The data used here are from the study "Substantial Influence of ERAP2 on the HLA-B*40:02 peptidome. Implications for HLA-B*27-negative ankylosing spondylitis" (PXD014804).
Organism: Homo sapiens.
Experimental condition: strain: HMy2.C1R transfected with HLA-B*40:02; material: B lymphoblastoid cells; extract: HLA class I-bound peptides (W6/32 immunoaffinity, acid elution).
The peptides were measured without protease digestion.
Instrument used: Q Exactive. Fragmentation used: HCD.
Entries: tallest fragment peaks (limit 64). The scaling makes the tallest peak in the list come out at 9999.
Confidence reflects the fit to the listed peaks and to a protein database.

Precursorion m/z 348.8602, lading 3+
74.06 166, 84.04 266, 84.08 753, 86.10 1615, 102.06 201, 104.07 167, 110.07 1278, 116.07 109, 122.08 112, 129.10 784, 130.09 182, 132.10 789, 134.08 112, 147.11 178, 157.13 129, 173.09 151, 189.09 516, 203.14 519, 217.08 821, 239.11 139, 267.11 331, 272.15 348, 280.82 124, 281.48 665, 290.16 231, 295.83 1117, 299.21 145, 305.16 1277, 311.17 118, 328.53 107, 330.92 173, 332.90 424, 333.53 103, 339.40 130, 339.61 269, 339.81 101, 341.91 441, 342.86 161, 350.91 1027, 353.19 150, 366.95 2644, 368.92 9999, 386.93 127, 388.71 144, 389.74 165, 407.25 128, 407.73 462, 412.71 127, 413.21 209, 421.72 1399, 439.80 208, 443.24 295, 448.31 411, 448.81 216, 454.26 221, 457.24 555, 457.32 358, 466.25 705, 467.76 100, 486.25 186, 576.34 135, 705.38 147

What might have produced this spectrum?
  HEKRGPHAL (prob. 99%)

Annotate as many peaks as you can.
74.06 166 none, 84.04 266 imm(E-H2O), 84.08 753 imm(K-NH3), 86.10 1615 imm(L/I), 102.06 201 imm(E), 104.07 167 none, 110.07 1278 imm(H), 116.07 109 none, 122.08 112 none, 129.10 784 none, 130.09 182 none, 132.10 789 y1, 134.08 112 none, 147.11 178 none, 157.13 129 none, 173.09 151 none, 189.09 516 none, 203.14 519 y2, 217.08 821 none, 239.11 139 a2, 267.11 331 b2, 272.15 348 none, 280.82 124 none, 281.48 665 none, 290.16 231 none, 295.83 1117 none, 299.21 145 none, 305.16 1277 none, 311.17 118 none, 328.53 107 none, 330.92 173 none, 332.90 424 none, 333.53 103 none, 339.40 130 none, 339.61 269 none, 339.81 101 none, 341.91 441 none, 342.86 161 prec-H2O^3, 350.91 1027 none, 353.19 150 b6^2, 366.95 2644 none, 368.92 9999 none, 386.93 127 none, 388.71 144 none, 389.74 165 y7^2, 407.25 128 none, 407.73 462 none, 412.71 127 b7-H2O^2, 413.21 209 b7-NH3^2, 421.72 1399 b7^2, 439.80 208 none, 443.24 295 none, 448.31 411 none, 448.81 216 none, 454.26 221 y8^2, 457.24 555 b8^2, 457.32 358 none, 466.25 705 none, 467.76 100 none, 486.25 186 none, 576.34 135 none, 705.38 147 b6

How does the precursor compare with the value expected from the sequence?
By calculation the m/z is 348.8614, which means an error of -3.5 ppm.